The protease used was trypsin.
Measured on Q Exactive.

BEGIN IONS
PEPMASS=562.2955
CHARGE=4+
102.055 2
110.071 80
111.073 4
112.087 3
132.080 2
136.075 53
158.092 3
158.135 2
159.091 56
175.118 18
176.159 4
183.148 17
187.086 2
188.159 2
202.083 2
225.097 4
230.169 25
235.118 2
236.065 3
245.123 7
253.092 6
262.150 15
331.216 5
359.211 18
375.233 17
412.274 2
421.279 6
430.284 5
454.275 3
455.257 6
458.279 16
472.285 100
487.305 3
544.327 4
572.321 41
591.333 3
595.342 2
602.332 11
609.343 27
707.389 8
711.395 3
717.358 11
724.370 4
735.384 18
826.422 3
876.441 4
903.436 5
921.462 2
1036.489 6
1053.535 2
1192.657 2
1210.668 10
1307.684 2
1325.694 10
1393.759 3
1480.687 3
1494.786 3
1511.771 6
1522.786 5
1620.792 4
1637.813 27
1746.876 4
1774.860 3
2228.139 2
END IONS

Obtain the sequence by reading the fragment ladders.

Charge 4+ and m/z 562.2955 put the neutral mass of the precursor at 2245.153 Da.

y-ion ladder, read starting at the C-terminus, from H2O plus a proton (19.018):
y1 175.118: +156.100 = R
y2 262.150: +87.032 = S
y3 375.233: +113.083 = L/I
y4 472.285: +97.052 = P
y5 609.343: +137.058 = H
y6 724.370: +115.027 = D
y8 1210.668: +486.298 = a gap that may be E + K(+229.16) (this step gives no order)
y9 1325.694: +115.026 = D
y10 1511.771: +186.077 = W
Subtract the last y ion from the whole peptide (MH+): 734.39 = a gap, left open

b series, reading in from the N-terminus, initial value a proton (1.007):
b1 359.211: +358.204 = E with the terminal +229.16
b2 458.279: +99.068 = V
b3 572.321: +114.042 = N
b4 735.384: +163.063 = Y
b5 921.462: +186.078 = W
b6 1036.489: +115.027 = D
b8 1522.786: +486.297 = a gap that may be E + K(+229.16) (this step gives no order)
b9 1637.813: +115.027 = D
b10 1774.860: +137.047 = H

Reading, N- to C-terminus: [TMT6plex]-EVNYWD[486.297]DHPLSR (unresolved stretches are given as masses). I and L are not distinguished.

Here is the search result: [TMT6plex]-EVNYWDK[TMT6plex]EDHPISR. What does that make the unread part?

K[TMT6plex]E accounts for the 486.297 gap (calc. 486.300).
Peptide mass: 2245.153 Da (calculated).

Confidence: 99%
Fragment annotation:
mz,ion
472.285,y4
110.071,imm. H
159.091,imm. W
136.075,imm. Y
572.321,b3
1637.813,b9
609.343,y5
230.169,cleaved tag
359.211,b1
175.118,y1
735.384,b4
375.233,y3
458.279,b2
262.150,y2
602.332,internal-DK[TMT6plex]E
717.358,internal-DK[TMT6plex]ED
1210.668,y8
1325.694,y9
707.389,a4
245.123,y2-NH3
455.257,y4-NH3
253.092,internal-DH
1036.489,b6
1511.771,y10
430.284,a2
331.216,a1
1522.786,b8
111.073,imm. H iso1
1620.792,b9-NH3
225.097,internal-DH-CO
544.327,a3
724.370,y6
1746.876,a10
158.092,y1-NH3
454.275,y4-H2O
591.333,y5-H2O
1774.860,b10
1494.786,a8
112.087,imm. R-NH3
487.305,internal-K[TMT6plex]E
102.055,imm. E
1307.684,y9-H2O
235.118,internal-HP
921.462,b5
1192.657,y8-H2O